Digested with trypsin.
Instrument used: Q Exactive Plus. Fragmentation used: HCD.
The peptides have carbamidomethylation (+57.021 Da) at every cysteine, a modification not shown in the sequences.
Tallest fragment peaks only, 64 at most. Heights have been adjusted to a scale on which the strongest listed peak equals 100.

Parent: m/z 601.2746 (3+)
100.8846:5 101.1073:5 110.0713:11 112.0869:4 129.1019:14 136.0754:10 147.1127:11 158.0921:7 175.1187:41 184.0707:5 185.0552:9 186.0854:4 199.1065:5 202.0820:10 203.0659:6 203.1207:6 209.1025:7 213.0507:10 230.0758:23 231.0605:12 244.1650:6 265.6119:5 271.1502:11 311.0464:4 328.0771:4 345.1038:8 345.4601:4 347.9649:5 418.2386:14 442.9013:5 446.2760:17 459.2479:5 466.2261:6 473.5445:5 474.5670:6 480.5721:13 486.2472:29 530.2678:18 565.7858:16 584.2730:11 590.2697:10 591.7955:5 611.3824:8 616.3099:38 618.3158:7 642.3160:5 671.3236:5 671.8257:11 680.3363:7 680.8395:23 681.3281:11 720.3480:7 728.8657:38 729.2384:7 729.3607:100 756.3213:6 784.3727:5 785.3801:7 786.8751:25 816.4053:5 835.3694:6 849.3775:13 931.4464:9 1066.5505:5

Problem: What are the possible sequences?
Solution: NDDPQ[Deamidated]TASRPWDKDR 98%

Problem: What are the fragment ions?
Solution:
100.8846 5 n/a
101.1073 5 Imm-K
110.0713 11 n/a
112.0869 4 Imm-R-17
129.1019 14 n/a
136.0754 10 n/a
147.1127 11 n/a
158.0921 7 y1-17
175.1187 41 y1
184.0707 5 n/a
185.0552 9 n/a
186.0854 4 n/a
199.1065 5 n/a
202.0820 10 a2
203.0659 6 int(DD-28)
203.1207 6 n/a
209.1025 7 n/a
213.0507 10 b2-17
230.0758 23 b2
231.0605 12 int(DD)
244.1650 6 n/a
265.6119 5 n/a
271.1502 11 n/a
311.0464 4 n/a
328.0771 4 b3-17
345.1038 8 b3
345.4601 4 n/a
347.9649 5 n/a
418.2386 14 y3
442.9013 5 n/a
446.2760 17 n/a
459.2479 5 n/a
466.2261 6 n/a
473.5445 5 n/a
474.5670 6 n/a
480.5721 13 n/a
486.2472 29 n/a
530.2678 18 y8^2
565.7858 16 y9^2
584.2730 11 n/a
590.2697 10 n/a
591.7955 5 n/a
611.3824 8 n/a
616.3099 38 y10^2
618.3158 7 n/a
642.3160 5 int(PQ[Deamidated]TASR)
671.3236 5 n/a
671.8257 11 y11-18^2
680.3363 7 n/a
680.8395 23 y11^2
681.3281 11 n/a
720.3480 7 y12-18^2
728.8657 38 n/a
729.2384 7 n/a
729.3607 100 y12^2
756.3213 6 n/a
784.3727 5 n/a
785.3801 7 n/a
786.8751 25 y13^2
816.4053 5 y6
835.3694 6 y14-18^2
849.3775 13 n/a
931.4464 9 n/a
1066.5505 5 n/a

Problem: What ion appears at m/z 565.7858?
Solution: Peak at m/z 565.7858, assigned y9^2: the last 9 residues (ASRPWDKDR), charge 2+.

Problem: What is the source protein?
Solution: 3-oxoacyl-[acyl-carrier-protein] synthase I, chloroplastic (AXG93_1200s1550, A0A176WKY2), residues 280 to 294.

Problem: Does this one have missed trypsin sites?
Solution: Count: 1. Location: after K13.

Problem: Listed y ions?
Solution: y1, y3, y6, y8, y9, y10, y11, y12 and y13.